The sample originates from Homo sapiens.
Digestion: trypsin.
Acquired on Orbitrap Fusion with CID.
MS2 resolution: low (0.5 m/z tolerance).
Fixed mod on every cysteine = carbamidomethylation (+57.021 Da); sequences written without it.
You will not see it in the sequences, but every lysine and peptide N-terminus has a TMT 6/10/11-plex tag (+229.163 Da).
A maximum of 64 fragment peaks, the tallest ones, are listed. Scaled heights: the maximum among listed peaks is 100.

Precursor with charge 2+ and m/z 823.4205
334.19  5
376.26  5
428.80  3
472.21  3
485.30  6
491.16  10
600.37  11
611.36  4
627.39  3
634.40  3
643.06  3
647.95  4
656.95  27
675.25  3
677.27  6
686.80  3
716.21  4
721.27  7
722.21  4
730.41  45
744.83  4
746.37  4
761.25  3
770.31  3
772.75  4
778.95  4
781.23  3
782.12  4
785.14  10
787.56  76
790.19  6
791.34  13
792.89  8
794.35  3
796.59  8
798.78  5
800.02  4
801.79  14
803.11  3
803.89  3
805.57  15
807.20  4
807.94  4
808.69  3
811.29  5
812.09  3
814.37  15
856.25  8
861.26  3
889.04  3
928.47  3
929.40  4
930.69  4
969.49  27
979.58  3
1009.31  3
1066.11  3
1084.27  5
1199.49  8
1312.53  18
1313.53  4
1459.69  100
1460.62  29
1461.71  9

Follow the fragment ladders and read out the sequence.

At charge 2+, a precursor m/z of 823.4205 gives a neutral mass of 1644.826 Da.

y-ion ladder, read starting at the C-terminus, from H2O plus a proton (19.018):
y? 334.19: +315.17 = tentatively E + W, order unknown
y? 677.27: +343.08 = an open gap
y? 790.19: +112.92 = L/I
y? 861.26: +71.07 = A
MH+ exceeds the last y ion by 784.57, corresponding to an open gap

b series, read from the N-terminus, starting from a proton (1.007):
b2 472.21: +471.20 = tentatively E + L/I, or N + Q, after taking off the terminal +229.16, order unknown
b3 600.37: +128.16 = Q
b4 656.95: +56.58 = G
b5 785.14: +128.19 = Q
b6 856.25: +71.11 = A
b7 969.49: +113.24 = L/I
b8 1084.27: +114.78 = D
b9 1199.49: +115.22 = D
b10 1312.53: +113.04 = L/I
b11 1459.69: +147.16 = tentatively F, or M(+15.99)
Last b -> MH+ - H2O (whole peptide): 168.13 = tentatively A + P, order unknown

What the steps support is [471.20]QGQALDDL[147.16][168.13]; they leave the rest open. L is written for L/I.

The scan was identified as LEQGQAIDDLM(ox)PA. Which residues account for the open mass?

- (tmt)-LE: calculated 471.290, observed 471.20
- M(ox): calculated 147.035, observed 147.16
- PA: calculated 168.090, observed 168.13
Its calculated mass is 1644.823 Da, and the precursor gives 1644.826.

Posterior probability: 99%
Marked peaks:
y3	334.19
y6	677.27
y7	790.19
y8	861.26
b2	472.21
b3	600.37
b4	656.95
b5	785.14
b6	856.25
b7	969.49
b8	1084.27
b9	1199.49
b10	1312.53
b11	1459.69
parent-H2O²⁺	814.37
b10 isotope	1313.53
b11 isotope	1460.62